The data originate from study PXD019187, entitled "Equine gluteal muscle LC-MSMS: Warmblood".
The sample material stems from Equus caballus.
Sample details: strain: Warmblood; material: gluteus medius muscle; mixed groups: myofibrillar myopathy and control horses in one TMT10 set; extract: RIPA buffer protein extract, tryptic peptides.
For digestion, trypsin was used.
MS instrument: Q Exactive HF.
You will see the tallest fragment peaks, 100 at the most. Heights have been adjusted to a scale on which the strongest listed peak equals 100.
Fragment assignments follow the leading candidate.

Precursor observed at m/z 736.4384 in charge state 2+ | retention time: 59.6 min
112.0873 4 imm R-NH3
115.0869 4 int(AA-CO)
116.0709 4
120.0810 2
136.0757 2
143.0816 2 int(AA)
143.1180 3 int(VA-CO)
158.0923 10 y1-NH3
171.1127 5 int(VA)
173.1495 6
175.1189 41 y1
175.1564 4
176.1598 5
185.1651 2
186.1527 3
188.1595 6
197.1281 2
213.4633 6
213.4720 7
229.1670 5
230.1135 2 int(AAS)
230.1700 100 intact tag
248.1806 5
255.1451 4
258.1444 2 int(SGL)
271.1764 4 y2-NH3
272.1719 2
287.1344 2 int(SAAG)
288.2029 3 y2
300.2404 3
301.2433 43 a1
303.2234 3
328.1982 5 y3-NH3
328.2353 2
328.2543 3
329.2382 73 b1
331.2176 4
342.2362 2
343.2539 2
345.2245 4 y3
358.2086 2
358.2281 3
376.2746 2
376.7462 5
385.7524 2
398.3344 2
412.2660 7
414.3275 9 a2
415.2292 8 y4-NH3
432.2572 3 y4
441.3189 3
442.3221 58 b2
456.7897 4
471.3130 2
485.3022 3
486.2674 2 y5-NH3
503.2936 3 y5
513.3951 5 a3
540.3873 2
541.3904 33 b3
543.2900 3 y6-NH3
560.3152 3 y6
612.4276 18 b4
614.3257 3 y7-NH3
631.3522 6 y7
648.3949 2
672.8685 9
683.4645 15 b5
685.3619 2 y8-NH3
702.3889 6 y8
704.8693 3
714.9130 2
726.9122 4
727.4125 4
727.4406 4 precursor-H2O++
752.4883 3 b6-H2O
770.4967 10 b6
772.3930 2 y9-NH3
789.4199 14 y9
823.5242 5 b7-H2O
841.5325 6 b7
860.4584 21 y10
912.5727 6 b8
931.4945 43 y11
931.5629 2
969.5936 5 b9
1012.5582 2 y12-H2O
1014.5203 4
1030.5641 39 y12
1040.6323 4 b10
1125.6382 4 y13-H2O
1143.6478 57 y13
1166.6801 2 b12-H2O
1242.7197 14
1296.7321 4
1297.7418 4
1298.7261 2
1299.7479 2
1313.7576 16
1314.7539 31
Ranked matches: {"(tmt)-VLVAASAAGASGLR": 0.99}
Modified residues: a TMT 6/10/11-plex tag on the N-terminus
Precursor error: -6.7 ppm
Bond coverage: 13 of 13
Source protein: Family with sequence similarity 185 member A (FAM185A, A0A9L0TC60)
Position in protein: 76-89
Observed mass: 1470.862 Da